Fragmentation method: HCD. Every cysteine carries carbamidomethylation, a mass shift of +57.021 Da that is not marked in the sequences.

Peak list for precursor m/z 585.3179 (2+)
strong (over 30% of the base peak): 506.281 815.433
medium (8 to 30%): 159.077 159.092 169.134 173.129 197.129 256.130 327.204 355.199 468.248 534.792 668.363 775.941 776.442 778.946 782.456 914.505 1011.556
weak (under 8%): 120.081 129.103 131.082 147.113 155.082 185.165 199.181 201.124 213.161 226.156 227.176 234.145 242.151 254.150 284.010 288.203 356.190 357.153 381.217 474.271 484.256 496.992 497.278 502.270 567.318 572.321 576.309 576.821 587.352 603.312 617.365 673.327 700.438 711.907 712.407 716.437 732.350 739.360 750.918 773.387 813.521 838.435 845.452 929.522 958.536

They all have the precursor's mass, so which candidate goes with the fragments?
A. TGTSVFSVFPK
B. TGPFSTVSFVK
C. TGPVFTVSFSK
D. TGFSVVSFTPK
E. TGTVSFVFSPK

The answer is C. A count of matched b and y ions gives 5 for A, 7 for B, 16 for C, 5 for D and 5 for E.

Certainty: 0.99
Explained peaks: immonium F 120.081, y1-H2O 129.103, a2 131.082, y1 147.113, int(GP) 155.082, b2 159.077, int(PV-CO) 169.134, int(TV-CO) 173.129, int(PV) 197.129, int(TV) 201.124, y2 234.145, int(GPV) 254.150, b3 256.130, a4 327.204, b4 355.199, y3 381.217, y4 468.248, a5 474.271, b5-H2O 484.256, y9-H2O^2 497.278, b5 502.270, y9^2 506.281, y10^2 534.792, y5 567.318, p-H2O^2 576.309, b6 603.312, y6 668.363, y7 815.433, y8 914.505, y9 1011.556